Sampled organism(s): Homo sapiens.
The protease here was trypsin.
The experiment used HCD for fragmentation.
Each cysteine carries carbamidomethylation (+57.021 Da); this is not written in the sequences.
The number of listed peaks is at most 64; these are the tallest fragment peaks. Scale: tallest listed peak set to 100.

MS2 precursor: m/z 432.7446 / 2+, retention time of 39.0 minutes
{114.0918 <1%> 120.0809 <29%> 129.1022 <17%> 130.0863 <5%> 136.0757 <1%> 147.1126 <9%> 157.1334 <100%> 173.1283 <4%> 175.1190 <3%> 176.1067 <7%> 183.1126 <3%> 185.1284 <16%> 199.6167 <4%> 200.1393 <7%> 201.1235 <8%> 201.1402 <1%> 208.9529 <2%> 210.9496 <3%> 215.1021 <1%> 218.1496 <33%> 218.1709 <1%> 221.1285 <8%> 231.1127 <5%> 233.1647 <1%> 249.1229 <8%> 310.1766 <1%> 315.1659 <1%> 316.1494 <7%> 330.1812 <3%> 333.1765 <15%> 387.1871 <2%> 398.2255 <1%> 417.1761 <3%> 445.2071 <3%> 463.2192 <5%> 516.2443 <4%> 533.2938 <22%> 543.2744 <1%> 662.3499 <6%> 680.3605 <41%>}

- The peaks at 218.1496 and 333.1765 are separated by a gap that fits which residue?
  The gap comes to 115.0269. The residue that fits is aspartate (D), residue mass 115.0269.

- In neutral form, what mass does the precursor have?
  863.475 Da, from (m/z − 1.00728) × 2.

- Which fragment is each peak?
  y1 +K	147.11
y2 +A	218.15
y3 +D	333.18
y5 +TV	533.29
y6 +F	680.36
b2 +AI	185.13
y1-H2O	129.10
y1-NH3	130.09
y2-H2O	200.14
y2-NH3	201.12
y3-H2O	315.17
y3-NH3	316.15
y6-H2O	662.35
a2	157.13
internal-VD	215.10
internal-FT-CO	221.13
internal-FT-H2O	231.11
internal-FT	249.12
internal-TVDA	387.19
internal-FTVD	463.22
immonium F	120.08
y2-H2O 13C	201.14

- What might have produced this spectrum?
  AIFTVDAK, 99%